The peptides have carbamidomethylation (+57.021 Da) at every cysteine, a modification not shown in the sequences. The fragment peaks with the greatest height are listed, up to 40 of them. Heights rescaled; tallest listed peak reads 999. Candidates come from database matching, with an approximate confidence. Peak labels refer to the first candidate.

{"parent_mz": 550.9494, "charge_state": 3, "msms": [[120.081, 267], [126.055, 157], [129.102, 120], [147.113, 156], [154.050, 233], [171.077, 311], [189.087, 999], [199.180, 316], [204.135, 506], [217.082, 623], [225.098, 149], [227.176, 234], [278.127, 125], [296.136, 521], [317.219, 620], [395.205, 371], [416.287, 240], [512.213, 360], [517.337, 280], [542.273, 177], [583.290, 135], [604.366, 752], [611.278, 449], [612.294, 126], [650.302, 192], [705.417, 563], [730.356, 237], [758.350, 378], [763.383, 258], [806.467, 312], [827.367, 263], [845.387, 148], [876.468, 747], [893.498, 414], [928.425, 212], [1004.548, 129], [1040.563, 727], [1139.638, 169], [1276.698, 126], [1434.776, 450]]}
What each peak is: {"imm F": 120.08, "y1-H2O": 129.10, "y1": 147.11, "a2": 189.09, "y2": 204.14, "b2": 217.08, "internal SH": 225.10, "internal ASH-H2O": 278.13, "internal ASH": 296.14, "y3": 317.22, "internal ASHV": 395.21, "y4": 416.29, "b5": 512.21, "y5": 517.34, "a6": 583.29, "y6": 604.37, "b6": 611.28, "y7": 705.42, "a7": 730.36, "b7": 758.35, "y8": 806.47, "b8-H2O": 827.37, "b8": 845.39, "y9-NH3": 876.47, "y9": 893.50, "b9-H2O": 928.43, "y10": 1040.56, "y11": 1139.64, "y12": 1276.70, "y14": 1434.78}
Peptide call: SEASHVFSTTSTVIGK
Estimated confidence: 99%
Mass error: +0.2 ppm
Matched intensity: 84%
Backbone bonds with an ion: 13 of 15
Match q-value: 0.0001

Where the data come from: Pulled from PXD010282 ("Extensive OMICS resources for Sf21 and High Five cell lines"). Organisms in this study: Spodoptera frugiperda and Trichoplusia ni. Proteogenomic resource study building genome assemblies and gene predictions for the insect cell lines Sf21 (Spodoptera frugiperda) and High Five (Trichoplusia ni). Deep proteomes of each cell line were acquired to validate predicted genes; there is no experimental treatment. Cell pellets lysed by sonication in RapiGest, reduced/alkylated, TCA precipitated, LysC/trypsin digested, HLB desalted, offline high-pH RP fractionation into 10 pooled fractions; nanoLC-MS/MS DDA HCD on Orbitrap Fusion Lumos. Experimental condition: strain: High Five; material: cells; extract: tryptic peptides, high pH reversed-phase prefractionated; method: MaxQuant Andromeda peak list, HCD FTMS. The proteins underwent trypsin digestion. Multiply charged fragments may be listed at their singly charged m/z, since the data were charge-deconvoluted.